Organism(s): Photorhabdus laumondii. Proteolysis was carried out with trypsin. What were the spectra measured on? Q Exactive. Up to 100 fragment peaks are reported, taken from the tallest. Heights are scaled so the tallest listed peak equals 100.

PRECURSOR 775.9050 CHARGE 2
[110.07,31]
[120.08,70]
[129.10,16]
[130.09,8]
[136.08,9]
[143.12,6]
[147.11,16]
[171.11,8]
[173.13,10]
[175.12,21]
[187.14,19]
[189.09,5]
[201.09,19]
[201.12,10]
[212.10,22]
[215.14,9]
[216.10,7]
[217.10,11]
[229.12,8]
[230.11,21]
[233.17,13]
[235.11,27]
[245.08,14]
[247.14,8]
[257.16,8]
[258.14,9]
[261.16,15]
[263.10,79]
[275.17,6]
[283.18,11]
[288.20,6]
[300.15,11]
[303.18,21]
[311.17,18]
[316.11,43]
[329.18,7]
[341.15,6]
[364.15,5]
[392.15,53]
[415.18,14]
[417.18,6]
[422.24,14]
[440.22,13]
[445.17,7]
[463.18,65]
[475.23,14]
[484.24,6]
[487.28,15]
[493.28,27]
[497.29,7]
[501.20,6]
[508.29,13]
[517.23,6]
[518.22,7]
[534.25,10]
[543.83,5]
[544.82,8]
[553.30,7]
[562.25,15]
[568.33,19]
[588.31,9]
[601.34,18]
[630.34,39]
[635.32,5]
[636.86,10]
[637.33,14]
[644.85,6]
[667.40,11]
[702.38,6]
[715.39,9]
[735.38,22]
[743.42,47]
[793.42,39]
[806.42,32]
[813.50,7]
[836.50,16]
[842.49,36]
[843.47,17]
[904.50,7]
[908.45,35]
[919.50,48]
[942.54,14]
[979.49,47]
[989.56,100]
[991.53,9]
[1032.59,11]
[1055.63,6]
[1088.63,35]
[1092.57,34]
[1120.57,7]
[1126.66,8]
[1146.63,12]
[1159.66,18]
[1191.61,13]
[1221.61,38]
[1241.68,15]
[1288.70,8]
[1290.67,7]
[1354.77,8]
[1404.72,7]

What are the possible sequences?
FDEAVFVLHAFQK (prob. 0.99)

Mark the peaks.
110.07: imm. H; 120.08: imm. F; 129.10: y1-H2O+; 130.09: y1-NH3+; 143.12: internal AV-CO; 147.11: y1+; 171.11: internal AV; 201.09: internal EA; 235.11: a2+; 245.08: internal DE; 247.14: internal VF; 257.16: y2-H2O+; 258.14: y2-NH3+; 263.10: b2+; 275.17: y2+; 300.15: internal EAV; 316.11: internal DEA; 364.15: a3+; 392.15: b3+; 415.18: internal DEAV; 422.24: y3+; 445.17: b4-H2O+; 463.18: b4+; 484.24: internal HAFQ; 493.28: y4+; 497.29: internal FVLH; 534.25: a5+; 544.82: y9++; 562.25: b5+; 630.34: y5+; 644.85: y11++; 702.38: y12++; 743.42: y6+; 842.49: y7+; 989.56: y8+; 1088.63: y9+; 1159.66: y10+; 1288.70: y11+

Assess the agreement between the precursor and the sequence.
Error +1.6 ppm vs. calculated m/z 775.9037.

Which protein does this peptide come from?
Type II toxin-antitoxin system RelE/ParE family toxin (GPY51_24505, A0A6L9JUM5), residues 77 to 89.